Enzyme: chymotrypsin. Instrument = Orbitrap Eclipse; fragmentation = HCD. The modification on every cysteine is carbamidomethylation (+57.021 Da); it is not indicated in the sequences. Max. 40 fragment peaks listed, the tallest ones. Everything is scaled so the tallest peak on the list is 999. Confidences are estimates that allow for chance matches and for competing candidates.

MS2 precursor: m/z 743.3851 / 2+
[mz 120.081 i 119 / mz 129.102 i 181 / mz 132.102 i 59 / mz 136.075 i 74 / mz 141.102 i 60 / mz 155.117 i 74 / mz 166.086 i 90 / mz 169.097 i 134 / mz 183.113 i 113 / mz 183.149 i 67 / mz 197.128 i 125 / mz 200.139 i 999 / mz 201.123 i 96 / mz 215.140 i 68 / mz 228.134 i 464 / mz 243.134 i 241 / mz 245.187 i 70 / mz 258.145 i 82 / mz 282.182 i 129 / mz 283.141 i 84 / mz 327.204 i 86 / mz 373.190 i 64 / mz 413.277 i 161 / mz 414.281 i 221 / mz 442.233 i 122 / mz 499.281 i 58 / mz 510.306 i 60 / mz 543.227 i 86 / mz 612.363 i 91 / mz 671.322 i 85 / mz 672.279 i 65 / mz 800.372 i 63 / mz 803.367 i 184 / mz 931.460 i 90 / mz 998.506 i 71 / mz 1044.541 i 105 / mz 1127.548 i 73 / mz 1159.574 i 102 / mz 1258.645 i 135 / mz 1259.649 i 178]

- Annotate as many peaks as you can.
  {"a2": 200.139, "b2": 228.134, "y2-H2O": 243.134, "y7": 803.367, "y11 isotope": 1259.649, "y11": 1258.645, "internal-PA": 169.097, "b4": 442.233, "y9": 1044.541, "y10": 1159.574, "y8": 931.460, "internal-PANME": 543.227, "b3": 327.204, "internal-PAN": 283.141, "internal-PA-CO": 141.102, "y1": 132.102}

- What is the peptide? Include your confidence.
  NIVDIKPANMEEL
Match confidence: 0.99

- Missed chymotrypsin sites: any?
  Missed sites: 0.

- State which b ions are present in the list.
  b2, b3 and b4.